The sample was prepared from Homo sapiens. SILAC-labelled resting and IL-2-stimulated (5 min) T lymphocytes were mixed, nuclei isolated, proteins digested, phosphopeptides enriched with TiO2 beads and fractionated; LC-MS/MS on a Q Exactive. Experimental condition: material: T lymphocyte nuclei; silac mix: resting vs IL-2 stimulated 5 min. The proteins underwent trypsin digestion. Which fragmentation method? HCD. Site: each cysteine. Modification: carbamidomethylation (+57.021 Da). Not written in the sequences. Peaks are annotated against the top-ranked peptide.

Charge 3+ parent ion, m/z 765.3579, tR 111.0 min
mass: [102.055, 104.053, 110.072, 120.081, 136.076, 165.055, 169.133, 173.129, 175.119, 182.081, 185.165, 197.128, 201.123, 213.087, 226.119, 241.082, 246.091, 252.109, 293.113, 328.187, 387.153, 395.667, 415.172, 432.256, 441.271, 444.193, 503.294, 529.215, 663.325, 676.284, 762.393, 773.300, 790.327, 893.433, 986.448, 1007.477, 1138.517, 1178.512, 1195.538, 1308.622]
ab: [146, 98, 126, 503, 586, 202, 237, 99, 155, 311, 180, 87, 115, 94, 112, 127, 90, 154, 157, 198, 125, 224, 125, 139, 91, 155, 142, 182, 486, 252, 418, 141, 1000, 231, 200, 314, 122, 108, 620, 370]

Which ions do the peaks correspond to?
y1 (175.12), y4 (432.26), y5 (503.29), y6 (663.33), y7 (762.39), y8 (893.43), y9 (1007.48), y10 (1138.52), y11 (1195.54), y12 (1308.62), b2 (252.11), b3 (415.17), b4 (529.22), b5 (676.28), b6 (790.33), b6^2 (395.67), b7^2 (444.19), b8 (986.45), y11-17 (1178.51), b6-17 (773.30), b6-17^2 (387.15), internal PV-28 (169.13), internal SL-28 (173.13), internal PV (197.13), internal SL (201.12), internal MN (246.09), M immonium (104.05), H immonium (110.07), F immonium (120.08), Y immonium (136.08)

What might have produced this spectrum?
1. NHYNFNPVIGMNMVCAGSLR, 0.99

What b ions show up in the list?
b2, b3, b4, b5, b6, b7 and b8.

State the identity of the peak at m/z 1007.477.
m/z: 1007.477 | Ion: y9 | Description: the last 9 residues (NMVCAGSLR), charge 1+

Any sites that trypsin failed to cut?
Count: 0.